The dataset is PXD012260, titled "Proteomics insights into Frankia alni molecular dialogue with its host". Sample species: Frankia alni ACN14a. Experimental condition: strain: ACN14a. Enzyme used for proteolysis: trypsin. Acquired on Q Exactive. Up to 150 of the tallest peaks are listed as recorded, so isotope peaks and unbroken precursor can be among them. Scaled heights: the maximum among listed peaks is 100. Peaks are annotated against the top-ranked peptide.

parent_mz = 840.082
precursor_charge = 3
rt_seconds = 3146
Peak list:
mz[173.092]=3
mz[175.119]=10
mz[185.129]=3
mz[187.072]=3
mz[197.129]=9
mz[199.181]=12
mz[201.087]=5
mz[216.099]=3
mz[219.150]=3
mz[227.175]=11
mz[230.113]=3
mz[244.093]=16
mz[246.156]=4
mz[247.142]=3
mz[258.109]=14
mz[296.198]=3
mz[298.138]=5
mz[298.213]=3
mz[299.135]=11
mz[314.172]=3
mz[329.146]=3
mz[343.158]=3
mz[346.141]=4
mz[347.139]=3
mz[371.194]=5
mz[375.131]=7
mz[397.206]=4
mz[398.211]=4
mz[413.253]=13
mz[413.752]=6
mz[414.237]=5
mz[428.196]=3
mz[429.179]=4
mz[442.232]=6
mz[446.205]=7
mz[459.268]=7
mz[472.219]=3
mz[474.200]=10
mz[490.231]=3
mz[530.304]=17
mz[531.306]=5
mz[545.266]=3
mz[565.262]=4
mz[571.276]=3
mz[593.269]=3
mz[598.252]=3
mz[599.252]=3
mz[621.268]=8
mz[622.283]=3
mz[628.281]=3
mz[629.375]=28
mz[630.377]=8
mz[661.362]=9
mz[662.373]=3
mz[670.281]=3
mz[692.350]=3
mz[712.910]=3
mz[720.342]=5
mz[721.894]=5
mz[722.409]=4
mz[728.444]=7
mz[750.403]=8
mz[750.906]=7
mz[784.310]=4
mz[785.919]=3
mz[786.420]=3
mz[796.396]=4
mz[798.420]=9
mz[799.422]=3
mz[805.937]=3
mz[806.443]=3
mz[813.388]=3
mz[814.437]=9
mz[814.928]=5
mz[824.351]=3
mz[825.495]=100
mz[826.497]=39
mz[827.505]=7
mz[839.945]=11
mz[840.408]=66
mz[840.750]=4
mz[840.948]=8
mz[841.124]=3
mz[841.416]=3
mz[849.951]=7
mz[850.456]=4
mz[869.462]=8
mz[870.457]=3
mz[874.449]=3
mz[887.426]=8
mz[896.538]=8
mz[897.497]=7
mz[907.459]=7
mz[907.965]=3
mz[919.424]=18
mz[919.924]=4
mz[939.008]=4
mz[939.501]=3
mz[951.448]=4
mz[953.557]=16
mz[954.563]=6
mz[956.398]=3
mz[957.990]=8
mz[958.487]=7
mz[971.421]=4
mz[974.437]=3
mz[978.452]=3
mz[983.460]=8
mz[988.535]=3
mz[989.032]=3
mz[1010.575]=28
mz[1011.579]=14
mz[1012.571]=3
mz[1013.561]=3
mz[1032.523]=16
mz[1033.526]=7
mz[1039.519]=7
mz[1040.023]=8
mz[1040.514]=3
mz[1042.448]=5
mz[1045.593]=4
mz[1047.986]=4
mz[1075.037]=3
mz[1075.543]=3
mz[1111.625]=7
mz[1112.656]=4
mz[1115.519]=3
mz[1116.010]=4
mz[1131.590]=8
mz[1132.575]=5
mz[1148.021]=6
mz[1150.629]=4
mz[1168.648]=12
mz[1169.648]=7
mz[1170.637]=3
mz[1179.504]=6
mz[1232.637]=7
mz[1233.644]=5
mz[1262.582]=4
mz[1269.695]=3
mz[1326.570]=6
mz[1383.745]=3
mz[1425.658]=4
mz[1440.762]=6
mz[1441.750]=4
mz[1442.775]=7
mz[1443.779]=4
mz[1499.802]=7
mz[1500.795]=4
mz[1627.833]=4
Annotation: {"175.12": "y1", "246.16": "y2", "459.27": "y4", "530.30": "y5", "629.38": "y6", "728.44": "y7", "825.50": "y8", "413.25": "y8^2+", "896.54": "y9", "953.56": "y10", "1010.58": "y11", "1111.63": "y12", "1168.65": "y13", "1269.70": "y14", "1383.75": "y16", "1440.76": "y17", "244.09": "b3", "375.13": "b4", "474.20": "b5", "621.27": "b6", "720.34": "b7", "1150.63": "y13-18", "216.10": "a3", "347.14": "a4", "446.21": "a5", "692.35": "a7", "173.09": "internal TA", "187.07": "internal AD", "197.13": "internal PV", "219.15": "internal VF-28", "230.11": "internal TAG", "247.14": "internal VF", "296.20": "internal PVV", "346.14": "internal DMV", "413.75": "y8^2+ M+1", "531.31": "y5 M+1", "630.38": "y6 M+1", "826.50": "y8 M+1", "827.51": "y8 M+2", "954.56": "y10 M+1", "1011.58": "y11 M+1", "1169.65": "y13 M+1"}
Matches:
- GADMVFVTAGEGGGTGTGGAPVVANVAR	firm
Intensity explained: 43%
Backbone bonds with an ion: 20 of 27
Protein's organism: Frankia alni
Neutral mass: 2517.224 Da
Another precursor seems to contribute: GAELAYTDAGAGPLTVYAHGLTQSR [z=3] - b3 258.11, b4 371.19, b5 442.23, y6 661.36, y7 798.42, y8 869.46, y9 1032.52, y10 1131.59, y11 1232.64, y13 1442.78, y14 1499.80